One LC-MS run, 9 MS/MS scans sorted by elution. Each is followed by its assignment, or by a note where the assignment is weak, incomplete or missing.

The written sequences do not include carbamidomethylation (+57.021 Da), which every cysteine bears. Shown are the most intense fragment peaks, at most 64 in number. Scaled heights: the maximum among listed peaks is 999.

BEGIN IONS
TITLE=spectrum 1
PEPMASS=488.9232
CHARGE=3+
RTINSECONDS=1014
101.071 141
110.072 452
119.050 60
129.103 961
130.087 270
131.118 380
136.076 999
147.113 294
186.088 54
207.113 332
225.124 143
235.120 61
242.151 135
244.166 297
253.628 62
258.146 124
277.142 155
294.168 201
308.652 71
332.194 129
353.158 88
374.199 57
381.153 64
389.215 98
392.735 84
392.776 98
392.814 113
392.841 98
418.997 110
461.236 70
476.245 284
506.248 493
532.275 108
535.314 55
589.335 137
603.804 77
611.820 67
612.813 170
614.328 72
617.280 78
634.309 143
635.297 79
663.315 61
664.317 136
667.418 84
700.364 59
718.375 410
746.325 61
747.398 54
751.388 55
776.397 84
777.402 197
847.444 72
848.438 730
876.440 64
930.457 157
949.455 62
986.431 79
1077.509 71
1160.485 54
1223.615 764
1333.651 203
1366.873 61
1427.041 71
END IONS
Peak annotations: 101.071 imm. Q | 110.072 imm. H | 129.103 y1-H2O | 130.087 y1-NH3 | 147.113 y1 | 258.146 y2-NH3 | 332.194 y3 | 374.199 b6(2+) | 389.215 y4 | 476.245 y5 | 589.335 y6 | 700.364 y7-H2O | 718.375 y7 | 747.398 b6 | 848.438 a7 | 876.440 b7
Proposed sequence: RLDHPQELSGGQK
Assignment confidence: fairly confident, 95%
Alternative assignments: none
Probable second peptide in the scan: KALMAENAK [z=2] - 461.236 y4 | 532.275 y5 | 663.315 y6 | 776.397 y7

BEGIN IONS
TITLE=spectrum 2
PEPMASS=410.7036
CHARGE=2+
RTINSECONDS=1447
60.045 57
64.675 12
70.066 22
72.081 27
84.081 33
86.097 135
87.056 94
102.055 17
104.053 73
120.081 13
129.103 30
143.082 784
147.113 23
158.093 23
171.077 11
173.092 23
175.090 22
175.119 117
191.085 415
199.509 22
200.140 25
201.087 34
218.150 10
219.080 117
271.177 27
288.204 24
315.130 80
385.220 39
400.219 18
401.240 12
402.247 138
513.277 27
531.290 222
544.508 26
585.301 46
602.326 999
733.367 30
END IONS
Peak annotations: 60.045 a1 | 86.097 imm. L/I | 87.056 imm. N | 102.055 imm. E | 104.053 imm. M | 158.093 y1-NH3 | 173.092 int AE-CO | 175.119 y1 | 191.085 a2 | 201.087 int AE | 219.080 b2 | 271.177 y2-NH3 | 288.204 y2 | 315.130 int AEN | 385.220 y3-NH3 | 402.247 y3 | 513.277 y4-H2O | 531.290 y4 | 585.301 y5-NH3 | 602.326 y5 | 733.367 y6
Proposed sequence: SMAENLR
Assignment confidence: confident, 99%
Alternative assignments: none

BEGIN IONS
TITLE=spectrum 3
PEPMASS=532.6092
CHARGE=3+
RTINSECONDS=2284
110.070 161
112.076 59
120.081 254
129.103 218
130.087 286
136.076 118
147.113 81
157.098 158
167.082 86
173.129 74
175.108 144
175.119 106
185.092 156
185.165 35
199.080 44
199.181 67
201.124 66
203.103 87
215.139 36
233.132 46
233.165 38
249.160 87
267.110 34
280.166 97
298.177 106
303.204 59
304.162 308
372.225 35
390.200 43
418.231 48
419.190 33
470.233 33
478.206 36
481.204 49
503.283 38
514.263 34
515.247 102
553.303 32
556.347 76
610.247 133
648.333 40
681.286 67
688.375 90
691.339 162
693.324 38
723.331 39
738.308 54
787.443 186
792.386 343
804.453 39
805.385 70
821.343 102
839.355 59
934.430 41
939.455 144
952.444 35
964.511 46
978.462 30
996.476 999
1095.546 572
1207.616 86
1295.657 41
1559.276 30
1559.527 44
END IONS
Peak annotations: none made
Proposed sequence: no confident match

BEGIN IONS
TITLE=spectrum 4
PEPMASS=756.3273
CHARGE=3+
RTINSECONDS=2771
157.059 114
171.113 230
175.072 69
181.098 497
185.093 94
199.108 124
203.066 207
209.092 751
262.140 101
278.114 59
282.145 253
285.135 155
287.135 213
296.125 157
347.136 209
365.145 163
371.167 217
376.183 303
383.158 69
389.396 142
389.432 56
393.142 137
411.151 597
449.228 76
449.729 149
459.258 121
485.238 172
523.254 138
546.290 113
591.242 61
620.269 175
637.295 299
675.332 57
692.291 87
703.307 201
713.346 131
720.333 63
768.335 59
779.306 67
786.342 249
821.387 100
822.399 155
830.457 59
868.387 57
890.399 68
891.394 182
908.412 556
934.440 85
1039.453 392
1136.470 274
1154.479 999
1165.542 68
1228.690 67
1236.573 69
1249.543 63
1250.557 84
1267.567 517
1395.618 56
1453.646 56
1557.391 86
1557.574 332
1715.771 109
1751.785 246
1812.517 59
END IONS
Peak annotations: none made
Proposed sequence: unassigned

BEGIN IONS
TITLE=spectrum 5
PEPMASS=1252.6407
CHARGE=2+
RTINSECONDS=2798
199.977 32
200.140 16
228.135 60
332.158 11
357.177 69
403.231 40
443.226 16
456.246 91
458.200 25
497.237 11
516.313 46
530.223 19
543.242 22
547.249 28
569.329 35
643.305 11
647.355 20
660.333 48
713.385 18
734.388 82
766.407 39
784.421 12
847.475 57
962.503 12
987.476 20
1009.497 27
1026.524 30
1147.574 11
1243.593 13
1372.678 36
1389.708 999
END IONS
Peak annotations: none made
Proposed sequence: not identified

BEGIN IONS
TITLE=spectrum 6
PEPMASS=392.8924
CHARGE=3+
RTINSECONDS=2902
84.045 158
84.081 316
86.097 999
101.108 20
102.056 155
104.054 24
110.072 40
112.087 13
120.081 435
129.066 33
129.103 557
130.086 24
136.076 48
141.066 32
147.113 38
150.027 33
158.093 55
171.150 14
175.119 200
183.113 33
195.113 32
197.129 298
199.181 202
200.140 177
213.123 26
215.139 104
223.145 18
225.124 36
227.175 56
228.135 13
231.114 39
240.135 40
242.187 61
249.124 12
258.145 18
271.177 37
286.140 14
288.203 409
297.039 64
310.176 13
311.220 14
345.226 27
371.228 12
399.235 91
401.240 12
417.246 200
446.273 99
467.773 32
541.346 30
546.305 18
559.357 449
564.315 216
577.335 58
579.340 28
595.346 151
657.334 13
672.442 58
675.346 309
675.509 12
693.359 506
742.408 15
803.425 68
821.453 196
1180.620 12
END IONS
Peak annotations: 84.045 imm. E-H2O | 84.081 imm. K-NH3 | 86.097 imm. L/I | 101.108 imm. K | 102.056 a1 | 112.087 imm. R-NH3 | 120.081 imm. F | 158.093 y1-NH3 | 175.119 y1 | 199.181 int LL-CO | 215.139 a2 | 225.124 b2-H2O | 227.175 int LL | 240.135 int KE-H2O | 242.187 int LK | 258.145 int KE | 271.177 y2-NH3 | 288.203 y2 | 371.228 int LKE | 399.235 y3-H2O | 417.246 y3 | 467.773 y7(2+) | 546.305 y4-H2O | 564.315 y4 | 595.346 b5-H2O | 675.346 y5-H2O | 693.359 y5 | 742.408 b6-H2O | 821.453 y6
Proposed sequence: ELLKEFEIR
Assignment confidence: confident, 99%
Alternative assignments: none

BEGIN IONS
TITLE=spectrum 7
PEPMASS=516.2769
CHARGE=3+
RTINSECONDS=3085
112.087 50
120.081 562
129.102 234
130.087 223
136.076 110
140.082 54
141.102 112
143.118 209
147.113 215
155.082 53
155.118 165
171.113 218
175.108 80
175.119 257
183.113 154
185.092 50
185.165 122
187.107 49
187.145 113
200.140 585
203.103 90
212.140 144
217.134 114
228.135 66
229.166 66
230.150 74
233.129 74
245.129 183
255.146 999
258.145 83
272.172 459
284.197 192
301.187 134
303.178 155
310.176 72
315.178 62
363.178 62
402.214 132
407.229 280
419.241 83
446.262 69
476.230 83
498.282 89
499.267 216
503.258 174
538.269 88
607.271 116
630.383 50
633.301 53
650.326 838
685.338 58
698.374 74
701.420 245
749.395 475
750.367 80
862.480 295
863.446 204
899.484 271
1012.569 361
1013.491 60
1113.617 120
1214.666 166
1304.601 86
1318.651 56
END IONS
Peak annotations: none made
Proposed sequence: no confident match
Seems to contain ions of: GILVFAEQR [z=2] - 171.113 b2 | 175.119 y1 | 284.197 b3 | 303.178 y2 | 503.258 y4 | 650.326 y5 | 749.395 y6 | 862.480 y7

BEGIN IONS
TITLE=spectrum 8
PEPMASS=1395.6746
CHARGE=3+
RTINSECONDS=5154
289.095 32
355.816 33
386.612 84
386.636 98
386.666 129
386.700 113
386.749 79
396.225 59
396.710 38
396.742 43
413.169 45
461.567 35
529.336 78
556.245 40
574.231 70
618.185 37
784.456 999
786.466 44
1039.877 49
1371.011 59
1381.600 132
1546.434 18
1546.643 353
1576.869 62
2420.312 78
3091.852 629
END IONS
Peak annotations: none made
Proposed sequence: no reliable match

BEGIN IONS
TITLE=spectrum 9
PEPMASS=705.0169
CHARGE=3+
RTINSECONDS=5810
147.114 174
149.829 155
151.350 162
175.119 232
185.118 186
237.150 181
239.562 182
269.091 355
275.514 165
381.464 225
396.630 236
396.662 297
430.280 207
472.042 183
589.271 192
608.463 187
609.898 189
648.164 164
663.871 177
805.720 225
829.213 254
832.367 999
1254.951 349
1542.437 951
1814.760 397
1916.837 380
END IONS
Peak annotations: none made
Proposed sequence: no peptide assigned

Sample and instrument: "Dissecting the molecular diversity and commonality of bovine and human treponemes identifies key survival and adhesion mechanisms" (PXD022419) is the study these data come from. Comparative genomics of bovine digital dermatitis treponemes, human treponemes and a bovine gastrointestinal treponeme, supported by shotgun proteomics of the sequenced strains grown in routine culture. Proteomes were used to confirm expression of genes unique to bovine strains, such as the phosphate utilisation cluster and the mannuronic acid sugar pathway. The sample: organism: Treponema phagedenis; material: cell pellet. Protease for the digest: trypsin. The peptides were measured on Q Exactive.